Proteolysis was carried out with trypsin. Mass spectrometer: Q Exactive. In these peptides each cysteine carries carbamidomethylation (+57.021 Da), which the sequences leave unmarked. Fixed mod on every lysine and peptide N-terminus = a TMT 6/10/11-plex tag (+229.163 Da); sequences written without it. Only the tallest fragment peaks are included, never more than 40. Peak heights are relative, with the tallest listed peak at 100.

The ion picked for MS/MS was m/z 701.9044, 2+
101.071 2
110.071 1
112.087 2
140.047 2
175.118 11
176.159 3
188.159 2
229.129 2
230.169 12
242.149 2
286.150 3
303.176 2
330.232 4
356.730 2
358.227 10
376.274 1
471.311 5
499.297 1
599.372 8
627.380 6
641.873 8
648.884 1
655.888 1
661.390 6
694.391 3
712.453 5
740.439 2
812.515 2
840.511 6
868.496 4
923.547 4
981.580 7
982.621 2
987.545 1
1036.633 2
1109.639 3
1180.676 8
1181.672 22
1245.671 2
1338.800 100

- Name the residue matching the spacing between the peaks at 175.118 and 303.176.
  Observed difference: 128.058. Matching residue: glutamine (Q). Residue mass: 128.059.

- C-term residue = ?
  Arginine (R).

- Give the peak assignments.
  175.118 y1; 303.176 y2; 358.227 b1; 471.311 b2; 599.372 b3; 712.453 b4; 840.511 b5; 987.545 b6; 286.150 y2-NH3; 499.297 y4-CH4SO; 740.439 y6-CH4SO; 868.496 y7-CH4SO; 981.580 y8-CH4SO; 923.547 b6-CH4SO; 1036.633 b7-CH4SO; 330.232 a1; 812.515 a5; 101.071 imm. Q; 112.087 imm. R-NH3; 230.169 whole tag

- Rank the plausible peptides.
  {"QLQLQM[+15.9949]IQR": "99%"}

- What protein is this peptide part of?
  Dystrophin (NEMVEDRAFT_v1g105253, A7S5C8), residues 280 to 288.

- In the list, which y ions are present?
  y1 and y2.